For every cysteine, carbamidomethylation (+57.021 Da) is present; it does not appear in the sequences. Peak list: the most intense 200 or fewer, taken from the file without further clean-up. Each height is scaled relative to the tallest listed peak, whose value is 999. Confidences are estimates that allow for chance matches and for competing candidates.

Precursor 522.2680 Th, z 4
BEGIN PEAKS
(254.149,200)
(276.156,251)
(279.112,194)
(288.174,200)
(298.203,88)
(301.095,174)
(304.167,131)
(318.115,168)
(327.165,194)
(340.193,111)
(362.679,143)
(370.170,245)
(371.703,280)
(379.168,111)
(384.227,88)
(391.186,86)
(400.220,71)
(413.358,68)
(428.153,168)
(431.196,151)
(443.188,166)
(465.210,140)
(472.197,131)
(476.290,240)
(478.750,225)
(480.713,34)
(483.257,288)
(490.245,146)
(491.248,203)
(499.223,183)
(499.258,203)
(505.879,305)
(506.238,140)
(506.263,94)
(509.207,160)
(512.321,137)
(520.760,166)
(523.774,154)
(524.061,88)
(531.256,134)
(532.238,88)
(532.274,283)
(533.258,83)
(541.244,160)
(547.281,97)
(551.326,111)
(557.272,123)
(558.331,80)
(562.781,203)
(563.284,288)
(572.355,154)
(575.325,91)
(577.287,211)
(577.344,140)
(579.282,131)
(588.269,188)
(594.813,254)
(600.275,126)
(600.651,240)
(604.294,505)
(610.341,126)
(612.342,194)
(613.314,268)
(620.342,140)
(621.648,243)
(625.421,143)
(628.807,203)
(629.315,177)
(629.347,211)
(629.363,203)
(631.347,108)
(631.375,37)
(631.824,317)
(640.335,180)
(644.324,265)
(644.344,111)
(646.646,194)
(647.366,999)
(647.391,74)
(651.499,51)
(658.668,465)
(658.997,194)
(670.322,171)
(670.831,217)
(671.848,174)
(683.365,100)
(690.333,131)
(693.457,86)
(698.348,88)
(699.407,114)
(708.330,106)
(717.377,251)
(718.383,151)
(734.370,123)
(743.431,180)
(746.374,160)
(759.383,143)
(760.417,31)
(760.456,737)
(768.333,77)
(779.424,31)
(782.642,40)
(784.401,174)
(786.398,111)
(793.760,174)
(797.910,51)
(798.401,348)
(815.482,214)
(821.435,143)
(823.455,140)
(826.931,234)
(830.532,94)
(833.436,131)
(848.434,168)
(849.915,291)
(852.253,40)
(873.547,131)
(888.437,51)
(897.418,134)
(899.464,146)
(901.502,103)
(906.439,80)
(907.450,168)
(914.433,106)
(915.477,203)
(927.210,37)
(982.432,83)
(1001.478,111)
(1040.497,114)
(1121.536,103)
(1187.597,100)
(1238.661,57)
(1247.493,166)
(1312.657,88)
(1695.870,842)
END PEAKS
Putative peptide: INYTGPKPPYTHLNVDEK
Reliability: probable, 90%
Modifications: none
Formula: C95H144N24O29
Bonds covered: 7 of 17
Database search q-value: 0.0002
Source protein: Hydrogenase (BKM63_22915, A0A1J7CJ95)
Taxon: Flavobacterium johnsoniae
Neutral mass: 2085.043 Da
Stretches of unproven order: I1-T4, G5-K7, P8-H12, E17-K18
Peak assignments: 276.156 (y2), 391.186 (y3), 490.245 (y4), 531.256 (b5-18), 532.238 (b5-17), 532.274 (y14^3), 604.294 (y5), 717.377 (y6), 718.383 (y6+i), 797.910 (y14^2), 848.434 (b15^2), 1312.657 (y11), 1695.870 (b15)

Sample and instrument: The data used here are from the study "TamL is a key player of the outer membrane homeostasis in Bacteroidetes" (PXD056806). Derived from Flavobacterium johnsoniae. The sample: medium: CYE medium. Protein cleavage by trypsin. What were the spectra measured on? timsTOF Pro.